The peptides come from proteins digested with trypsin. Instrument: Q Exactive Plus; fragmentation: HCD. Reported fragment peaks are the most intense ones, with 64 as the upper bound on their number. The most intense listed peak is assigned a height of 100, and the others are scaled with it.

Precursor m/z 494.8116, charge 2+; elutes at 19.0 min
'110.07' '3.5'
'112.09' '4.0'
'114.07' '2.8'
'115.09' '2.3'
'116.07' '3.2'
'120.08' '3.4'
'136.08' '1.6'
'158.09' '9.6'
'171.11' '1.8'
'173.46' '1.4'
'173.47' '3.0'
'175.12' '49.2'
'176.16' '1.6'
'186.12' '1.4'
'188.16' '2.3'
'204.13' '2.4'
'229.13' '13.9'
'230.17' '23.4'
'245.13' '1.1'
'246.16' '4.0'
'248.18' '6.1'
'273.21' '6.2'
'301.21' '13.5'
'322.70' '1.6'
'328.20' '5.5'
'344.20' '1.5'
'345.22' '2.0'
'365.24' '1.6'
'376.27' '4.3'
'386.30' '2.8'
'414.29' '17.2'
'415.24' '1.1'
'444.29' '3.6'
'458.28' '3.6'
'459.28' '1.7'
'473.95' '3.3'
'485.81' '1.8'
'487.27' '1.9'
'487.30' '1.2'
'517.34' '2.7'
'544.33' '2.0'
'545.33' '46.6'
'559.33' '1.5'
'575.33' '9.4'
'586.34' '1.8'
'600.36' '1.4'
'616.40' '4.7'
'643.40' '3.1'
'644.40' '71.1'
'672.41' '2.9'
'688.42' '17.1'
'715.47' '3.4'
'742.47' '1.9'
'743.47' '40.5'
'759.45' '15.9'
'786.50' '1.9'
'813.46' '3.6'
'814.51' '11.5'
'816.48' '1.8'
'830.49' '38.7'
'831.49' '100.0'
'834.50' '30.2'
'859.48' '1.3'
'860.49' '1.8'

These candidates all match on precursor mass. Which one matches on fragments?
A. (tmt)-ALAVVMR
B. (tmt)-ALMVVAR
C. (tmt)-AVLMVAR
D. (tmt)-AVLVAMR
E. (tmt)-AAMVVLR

(B)
b and y ions matched in the spectrum: 6 for A, 12 for B, 8 for C, 4 for D and 4 for E.

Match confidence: 0.99
Fragment matches: y1 +R 175.12, y2 +A 246.16, y3 +V 345.22, y4 +V 444.29, y5 +M 575.33, y6 +L 688.42, b1 +(tmt)-A 301.21, b2 +L 414.29, b3 +M 545.33, b4 +V 644.40, b5 +V 743.47, b6 +A 814.51, y1-NH3 158.09, y2-NH3 229.13, y3-NH3 328.20, a1 273.21, a2 386.30, a3 517.34, a4 616.40, a5 715.47, a6 786.50, parent-H2O²⁺ 485.81, VA internal 171.11, LM internal 245.13, LMV internal 344.20, imm(R-NH3) 112.09, cleaved tag 230.17